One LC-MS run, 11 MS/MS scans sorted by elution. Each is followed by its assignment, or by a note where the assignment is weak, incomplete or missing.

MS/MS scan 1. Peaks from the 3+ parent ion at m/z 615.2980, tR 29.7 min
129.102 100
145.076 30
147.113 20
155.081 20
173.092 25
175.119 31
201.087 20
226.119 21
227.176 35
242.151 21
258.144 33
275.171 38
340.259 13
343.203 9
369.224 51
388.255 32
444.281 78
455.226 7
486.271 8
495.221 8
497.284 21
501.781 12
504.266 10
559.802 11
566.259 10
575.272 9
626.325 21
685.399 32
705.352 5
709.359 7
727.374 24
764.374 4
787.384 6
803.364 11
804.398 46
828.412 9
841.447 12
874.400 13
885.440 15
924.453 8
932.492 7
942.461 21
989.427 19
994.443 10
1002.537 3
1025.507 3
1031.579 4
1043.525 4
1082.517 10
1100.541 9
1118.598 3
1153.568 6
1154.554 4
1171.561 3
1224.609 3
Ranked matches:
- EAAGTTAAAGTGGTTEQPPR [99%]
Elemental formula: C74H122N24O31
Identified fragments: 175.12 y1; 369.22 y3; 497.28 y4; 626.33 y5; 727.37 y6; 828.41 y7; 885.44 y8; 942.46 y9; 1043.53 y10; 1100.54 y11; 1171.56 y12; 201.09 b2; 709.36 y6-H2O; 924.45 y9-H2O; 1025.51 y10-H2O; 1082.52 y11-H2O; 1153.57 y12-H2O; 1154.55 y12-NH3; 1224.61 y13-H2O; 173.09 a2

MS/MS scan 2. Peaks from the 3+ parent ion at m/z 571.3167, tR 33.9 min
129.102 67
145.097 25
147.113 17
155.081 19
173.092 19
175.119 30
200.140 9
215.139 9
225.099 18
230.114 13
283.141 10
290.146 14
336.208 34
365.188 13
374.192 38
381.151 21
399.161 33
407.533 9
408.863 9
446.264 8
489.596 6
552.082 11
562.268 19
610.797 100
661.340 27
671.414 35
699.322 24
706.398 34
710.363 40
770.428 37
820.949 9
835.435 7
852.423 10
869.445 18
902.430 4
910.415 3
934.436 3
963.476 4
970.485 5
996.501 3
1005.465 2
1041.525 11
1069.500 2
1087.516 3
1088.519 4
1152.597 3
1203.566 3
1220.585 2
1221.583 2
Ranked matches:
- ATQINIREDPKEGIK [90%]
Elemental formula: C73H126N22O25
Identified fragments: 147.11 y1; 446.26 y4; 671.41 y6; 336.21 y6++; 706.40 y12++; 770.43 y13++; 820.95 y14++; 173.09 b2; 1041.53 b9; 129.10 y1-H2O; 155.08 b2-H2O; 283.14 b3-H2O; 145.10 a2

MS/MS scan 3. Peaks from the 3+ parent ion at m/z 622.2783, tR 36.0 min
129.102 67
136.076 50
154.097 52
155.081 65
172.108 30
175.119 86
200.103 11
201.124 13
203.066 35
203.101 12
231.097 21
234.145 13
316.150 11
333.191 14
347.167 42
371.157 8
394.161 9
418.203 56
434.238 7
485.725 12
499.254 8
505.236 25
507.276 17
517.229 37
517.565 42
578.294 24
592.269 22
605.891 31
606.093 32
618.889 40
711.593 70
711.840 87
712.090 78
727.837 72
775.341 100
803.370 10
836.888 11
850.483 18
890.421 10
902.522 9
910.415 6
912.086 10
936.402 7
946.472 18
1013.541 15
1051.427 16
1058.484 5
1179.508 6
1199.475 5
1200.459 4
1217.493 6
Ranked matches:
- SDLPGSEKDNEDGSTWK [99%]
Elemental formula: C77H117N21O33
Identified fragments: 333.19 y2; 434.24 y3; 578.29 y5; 347.17 y6++; 936.40 y8; 1051.43 y9; 1179.51 y10; 775.34 y14++; 517.23 y14+++; 203.07 b2; 316.15 b3; 129.10 y1-H2O; 517.57 y14+++ iso1

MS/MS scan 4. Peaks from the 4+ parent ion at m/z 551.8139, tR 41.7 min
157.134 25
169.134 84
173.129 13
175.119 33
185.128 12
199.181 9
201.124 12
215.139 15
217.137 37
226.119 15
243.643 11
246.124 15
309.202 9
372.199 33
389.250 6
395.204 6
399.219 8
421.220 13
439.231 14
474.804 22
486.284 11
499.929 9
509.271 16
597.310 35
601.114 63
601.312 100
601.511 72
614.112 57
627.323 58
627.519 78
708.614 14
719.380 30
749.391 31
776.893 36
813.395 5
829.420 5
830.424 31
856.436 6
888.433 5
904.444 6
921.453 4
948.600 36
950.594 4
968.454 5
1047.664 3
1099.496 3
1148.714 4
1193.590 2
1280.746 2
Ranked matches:
- RSQPQVTQMTVPLVHQVKK [90%]
Elemental formula: C96H166N30O27S
Identified fragments: 948.60 y8; 474.80 y8++; 1047.66 y9; 1148.71 y10; 372.20 b3; 597.31 b5; 399.22 b7++

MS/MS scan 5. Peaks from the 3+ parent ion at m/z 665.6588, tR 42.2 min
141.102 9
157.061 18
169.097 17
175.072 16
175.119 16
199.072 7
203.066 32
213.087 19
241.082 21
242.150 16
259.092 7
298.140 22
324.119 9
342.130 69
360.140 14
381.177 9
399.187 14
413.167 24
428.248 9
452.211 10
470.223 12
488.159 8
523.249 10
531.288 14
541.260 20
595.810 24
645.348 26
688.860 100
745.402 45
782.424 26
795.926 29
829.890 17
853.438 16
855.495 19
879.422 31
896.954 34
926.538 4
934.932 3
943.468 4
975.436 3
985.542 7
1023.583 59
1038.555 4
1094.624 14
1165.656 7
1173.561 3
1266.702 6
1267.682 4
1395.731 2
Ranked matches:
- SDSDTLSVETSPSSVATRR [99%]
Elemental formula: C79H135N25O35
Identified fragments: 175.12 y1; 531.29 y10++; 595.81 y11++; 645.35 y12++; 688.86 y13++; 745.40 y14++; 795.93 y15++; 853.44 y16++; 896.95 y17++; 203.07 b2; 428.25 y8-H2O++; 488.16 b5-H2O; 175.07 a2

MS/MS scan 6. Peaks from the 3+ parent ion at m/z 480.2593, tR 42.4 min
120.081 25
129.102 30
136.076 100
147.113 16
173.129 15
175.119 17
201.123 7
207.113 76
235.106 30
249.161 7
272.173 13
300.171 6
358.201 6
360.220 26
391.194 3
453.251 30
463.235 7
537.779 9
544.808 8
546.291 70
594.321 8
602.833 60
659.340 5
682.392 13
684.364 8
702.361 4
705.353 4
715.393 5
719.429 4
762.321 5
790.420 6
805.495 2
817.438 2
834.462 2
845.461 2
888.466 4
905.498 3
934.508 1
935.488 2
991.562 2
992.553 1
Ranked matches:
- AYLWADKYRPR [99%]
Elemental formula: C68H99N19O16
Identified fragments: 175.12 y1; 272.17 y2; 719.43 y5; 360.22 y5++; 834.46 y6; 905.50 y7; 453.25 y7++; 546.29 y8++; 602.83 y9++; 684.36 y10++; 235.11 b2; 817.44 y6-NH3; 888.47 y7-NH3; 537.78 y8-NH3++; 594.32 y9-NH3++; 207.11 a2; 300.17 LW internal; 463.24 YLW internal; 136.08 immonium Y

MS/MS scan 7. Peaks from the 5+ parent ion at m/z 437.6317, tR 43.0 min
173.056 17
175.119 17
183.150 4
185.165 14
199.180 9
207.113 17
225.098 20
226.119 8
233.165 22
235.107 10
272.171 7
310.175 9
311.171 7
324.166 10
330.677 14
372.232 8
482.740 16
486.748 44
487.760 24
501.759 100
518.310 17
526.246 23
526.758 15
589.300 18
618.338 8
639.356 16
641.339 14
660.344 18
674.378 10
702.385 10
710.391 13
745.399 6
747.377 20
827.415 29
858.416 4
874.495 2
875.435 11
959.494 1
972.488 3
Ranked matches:
- LREFEGRGGPLPQEEKWR [90%]
Elemental formula: C97H150N30O28
Identified fragments: 175.12 y1; 618.34 y4; 747.38 y5; 875.44 y6; 972.49 y7; 486.75 y7++; 501.76 b9++; 858.42 y6-NH3

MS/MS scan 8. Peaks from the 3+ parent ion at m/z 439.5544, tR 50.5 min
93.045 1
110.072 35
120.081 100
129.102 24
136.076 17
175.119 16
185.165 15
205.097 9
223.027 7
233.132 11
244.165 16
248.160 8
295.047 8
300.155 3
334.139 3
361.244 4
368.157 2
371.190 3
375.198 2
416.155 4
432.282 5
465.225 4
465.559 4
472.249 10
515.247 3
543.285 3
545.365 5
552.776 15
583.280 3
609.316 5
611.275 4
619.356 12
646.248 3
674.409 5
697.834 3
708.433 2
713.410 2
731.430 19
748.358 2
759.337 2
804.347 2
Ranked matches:
- ATLEVMEAPAER [90%]
Elemental formula: C55H93N15O20S
Identified fragments: 175.12 y1; 375.20 y3; 472.25 y4; 543.29 y5
Further peaks fit a co-eluting peptide: FGELALTK/2 at m/z 439.75, with 205.10 b2; 248.16 y2; 334.14 b3; 361.24 y3; 432.28 y4; 545.37 y5; 674.41 y6; 731.43 y7

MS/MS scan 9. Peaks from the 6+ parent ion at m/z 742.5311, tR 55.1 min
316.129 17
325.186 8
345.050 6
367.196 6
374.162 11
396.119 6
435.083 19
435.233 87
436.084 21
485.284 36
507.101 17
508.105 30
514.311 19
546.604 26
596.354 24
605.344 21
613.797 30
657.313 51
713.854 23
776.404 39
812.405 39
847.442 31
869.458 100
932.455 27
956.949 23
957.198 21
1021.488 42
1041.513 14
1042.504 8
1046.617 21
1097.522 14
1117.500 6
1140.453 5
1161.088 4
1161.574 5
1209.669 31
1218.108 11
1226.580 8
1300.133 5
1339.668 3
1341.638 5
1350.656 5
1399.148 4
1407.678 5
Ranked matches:
- IEYAKPTRLNVFKNDQDTWDYTNPNLSGQGDPGSNPNKR [60%]
- none of these [40%]
Identified fragments: 514.31 y4; 869.46 y8; 435.23 y8++; 1041.51 y10; 1226.58 y12; 613.80 y12++; 657.31 y13++; 713.85 y14++; 546.60 y16+++; 1218.11 b20++; 812.41 b20+++; 1341.64 b22-NH3++; 325.19 PNL internal; 485.28 TRLN internal

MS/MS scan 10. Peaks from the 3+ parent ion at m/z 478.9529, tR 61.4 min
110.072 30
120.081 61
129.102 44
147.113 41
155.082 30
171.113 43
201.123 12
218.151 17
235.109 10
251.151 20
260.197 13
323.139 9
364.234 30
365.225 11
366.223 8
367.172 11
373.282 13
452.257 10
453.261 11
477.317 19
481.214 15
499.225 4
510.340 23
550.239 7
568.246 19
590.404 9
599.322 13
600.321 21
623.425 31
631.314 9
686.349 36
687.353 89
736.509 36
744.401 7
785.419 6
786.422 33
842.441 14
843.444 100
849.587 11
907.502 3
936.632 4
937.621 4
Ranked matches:
- QAANNSLLLHLLK [99%]
Elemental formula: C64H111N19O18
Identified fragments: 147.11 y1; 260.20 y2; 373.28 y3; 510.34 y4; 623.43 y5; 736.51 y6; 849.59 y7; 936.63 y8; 499.23 b5; 129.10 y1-H2O; 367.17 b4-H2O; 481.21 b5-H2O; 568.25 b6-H2O; 907.50 b9-H2O; 364.23 LLH internal; 477.32 LLLH internal; 110.07 immonium H

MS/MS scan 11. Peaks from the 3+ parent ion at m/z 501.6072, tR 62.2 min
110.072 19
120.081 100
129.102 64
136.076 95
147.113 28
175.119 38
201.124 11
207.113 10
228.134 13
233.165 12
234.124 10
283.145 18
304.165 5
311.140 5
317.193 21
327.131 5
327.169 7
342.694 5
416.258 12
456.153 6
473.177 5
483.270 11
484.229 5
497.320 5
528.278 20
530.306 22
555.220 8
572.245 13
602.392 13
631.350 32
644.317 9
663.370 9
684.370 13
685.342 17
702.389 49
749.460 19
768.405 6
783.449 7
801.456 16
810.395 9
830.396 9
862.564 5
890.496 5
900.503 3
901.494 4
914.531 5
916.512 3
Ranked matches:
- NGNFGVLVATNVAAR [99%]
Elemental formula: C65H107N21O20
Identified fragments: 175.12 y1; 317.19 y3; 416.26 y4; 530.31 y5; 631.35 y6; 702.39 y7; 801.46 y8; 914.53 y9; 684.37 y7-H2O; 342.69 y7-H2O++; 783.45 y8-H2O; 473.18 b5-NH3; 572.25 b6-NH3; 304.17 FGV internal; 120.08 immonium F

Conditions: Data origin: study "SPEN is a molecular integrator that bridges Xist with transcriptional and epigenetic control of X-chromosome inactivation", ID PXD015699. The sample under study is from Mus musculus. Conditions of this sample: material: nuclear extract; extract: GFP-trap immunoprecipitate. The digest was prepared with trypsin. The measurements used Q Exactive HF-X as the mass spectrometer and HCD for fragmentation.